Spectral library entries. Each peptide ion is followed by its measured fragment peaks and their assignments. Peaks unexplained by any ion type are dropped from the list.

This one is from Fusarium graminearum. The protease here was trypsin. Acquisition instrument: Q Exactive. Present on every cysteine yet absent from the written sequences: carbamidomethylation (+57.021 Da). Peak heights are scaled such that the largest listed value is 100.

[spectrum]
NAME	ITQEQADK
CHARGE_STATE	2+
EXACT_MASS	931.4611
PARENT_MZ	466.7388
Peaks
Mz 74.0609 Int 7 (imm. T)
Mz 84.0452 Int 8 (imm. E-H2O)
Mz 84.0816 Int 17 (imm. K-NH3)
Mz 86.0973 Int 100 (imm. L/I)
Mz 101.0716 Int 8 (imm. Q)
Mz 129.1028 Int 13 (y1-H2O)
Mz 130.0868 Int 3 (y1-NH3)
Mz 147.1133 Int 5 (y1)
Mz 187.1448 Int 23 (a2)
Mz 197.1293 Int 3 (b2-H2O)
Mz 215.1398 Int 12 (b2)
Mz 230.1144 Int 6 (internal-TQ)
Mz 240.0984 Int 3 (internal-QE-H2O)
Mz 258.1098 Int 3 (internal-QE)
Mz 262.1404 Int 5 (y2)
Mz 333.1780 Int 9 (y3)
Mz 350.6698 Int 4 (y6-H2O²⁺)
Mz 359.1572 Int 3 (internal-TQE)
Mz 444.2144 Int 5 (y4-NH3)
Mz 461.2379 Int 7 (y4)
Mz 572.2747 Int 4 (y5-H2O)
Mz 590.2809 Int 13 (y5)
Mz 700.3282 Int 5 (y6-H2O)
Mz 701.3121 Int 10 (y6-NH3)
Mz 718.3392 Int 11 (y6)
Mz 819.3874 Int 17 (y7)
Reliability: high

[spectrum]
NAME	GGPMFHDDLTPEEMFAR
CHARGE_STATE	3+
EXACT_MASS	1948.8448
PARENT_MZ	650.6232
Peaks
Mz 175.1195 Int 13 (y1)
Mz 199.1082 Int 20 (internal-TP)
Mz 212.1027 Int 7 (b3)
Mz 227.1032 Int 19 (internal-PE)
Mz 246.1570 Int 5 (y2)
Mz 356.1463 Int 14 (internal-PEE)
Mz 368.1214 Int 8 (internal-HDD)
Mz 393.2250 Int 13 (y3)
Mz 431.2009 Int 7 (y7-H2O²⁺)
Mz 440.2063 Int 42 (y7²⁺)
Mz 515.1878 Int 7 (internal-FHDD)
Mz 524.2658 Int 24 (y4)
Mz 627.2736 Int 7 (b6)
Mz 653.3094 Int 55 (y5)
Mz 742.3019 Int 6 (b7)
Mz 764.3376 Int 8 (y6-H2O)
Mz 782.3525 Int 50 (y6)
Mz 839.3160 Int 5 (b8-H2O)
Mz 857.3273 Int 15 (b8)
Mz 862.3836 Int 5 (y7-NH3)
Mz 879.4055 Int 100 (y7)
Mz 942.4111 Int 6 (a9)
Mz 952.4020 Int 5 (b9-H2O)
Mz 970.4103 Int 23 (b9)
Mz 1053.4470 Int 11 (b10-H2O)
Mz 1071.4536 Int 14 (b10)
Reliability: high

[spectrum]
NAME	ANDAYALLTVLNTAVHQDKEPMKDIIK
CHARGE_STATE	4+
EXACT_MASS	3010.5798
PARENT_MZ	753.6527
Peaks
Mz 207.1133 Int 13 (internal-AY-CO)
Mz 230.0775 Int 15 (internal-ND)
Mz 235.1081 Int 31 (internal-AY)
Mz 284.0883 Int 15 (b3-NH3)
Mz 301.1147 Int 65 (b3)
Mz 306.1449 Int 12 (internal-AYA)
Mz 348.1917 Int 17 (internal-YAL)
Mz 350.1347 Int 16 (internal-DAY)
Mz 355.1251 Int 26 (b4-NH3)
Mz 372.1518 Int 15 (b4)
Mz 421.1722 Int 17 (internal-DAYA)
Mz 488.3088 Int 13 (y4)
Mz 518.1891 Int 12 (b5-NH3)
Mz 589.2266 Int 10 (b6-NH3)
Mz 741.3946 Int 19 (y12²⁺)
Mz 826.4520 Int 13 (y14²⁺)
Mz 844.4995 Int 29 (y7)
Mz 876.9717 Int 16 (y15²⁺)
Mz 925.4843 Int 12 (y16-NH3²⁺)
Mz 933.9930 Int 49 (y16²⁺)
Mz 982.0308 Int 14 (y17-NH3²⁺)
Mz 990.5355 Int 68 (y17²⁺)
Mz 991.0362 Int 91 (y17²⁺ 13C)
Mz 1040.0714 Int 38 (y18²⁺)
Mz 1082.0862 Int 12 (y19-NH3²⁺)
Mz 1090.5946 Int 67 (y19²⁺)
Mz 1091.0951 Int 100 (y19²⁺ 13C)
Mz 1101.6370 Int 10 (y9)
Mz 1138.6305 Int 10 (y20-NH3²⁺)
Mz 1147.1338 Int 31 (y20²⁺)
Mz 1147.6377 Int 54 (y20²⁺ 13C)
Mz 1481.7817 Int 16 (y12)
Reliability: high

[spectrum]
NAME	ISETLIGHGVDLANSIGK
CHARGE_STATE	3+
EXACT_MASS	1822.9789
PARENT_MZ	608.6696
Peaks
Mz 129.1028 Int 93 (y1-H2O)
Mz 147.1131 Int 37 (y1)
Mz 173.1291 Int 73 (a2)
Mz 183.1139 Int 35 (b2-H2O)
Mz 187.1445 Int 31 (internal-TL-CO)
Mz 201.1242 Int 56 (b2)
Mz 204.1349 Int 100 (y2)
Mz 215.1398 Int 23 (internal-TL)
Mz 217.0825 Int 31 (internal-SE)
Mz 300.1197 Int 38 (internal-SET-H2O)
Mz 317.2189 Int 24 (y3)
Mz 318.1298 Int 46 (internal-SET)
Mz 413.2033 Int 62 (b4-H2O)
Mz 431.2155 Int 31 (b4)
Mz 555.8010 Int 54 (y11²⁺)
Mz 584.3087 Int 42 (y12²⁺)
Mz 589.3293 Int 27 (y6)
Mz 702.4150 Int 28 (y7)
Mz 747.9151 Int 24 (y15²⁺)
Mz 748.4198 Int 32 (y15²⁺ 13C)
Mz 817.4458 Int 29 (y8)
Mz 855.9557 Int 72 (y17²⁺)
Mz 916.5100 Int 23 (y9)
Mz 973.5363 Int 88 (y10)
Mz 1167.6145 Int 71 (y12)
Mz 1280.6959 Int 23 (y13)
Reliability: high

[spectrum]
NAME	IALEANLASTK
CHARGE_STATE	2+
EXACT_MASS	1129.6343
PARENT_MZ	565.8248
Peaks
Mz 84.0448 Int 5 (imm. E-H2O)
Mz 86.0973 Int 100 (imm. L/I)
Mz 129.1026 Int 12 (y1-H2O)
Mz 147.1130 Int 8 (y1)
Mz 157.1340 Int 42 (a2)
Mz 185.1289 Int 38 (b2)
Mz 215.1396 Int 5 (internal-LE-CO)
Mz 243.1348 Int 10 (internal-LE)
Mz 299.1718 Int 7 (internal-ANL)
Mz 335.1919 Int 7 (y3)
Mz 406.2319 Int 7 (y4)
Mz 519.3159 Int 5 (y5)
Mz 633.3489 Int 6 (y6)
Mz 704.3923 Int 26 (y7)
Mz 833.4351 Int 26 (y8)
Mz 946.5225 Int 20 (y9)
Mz 1017.5557 Int 11 (y10)
Reliability: high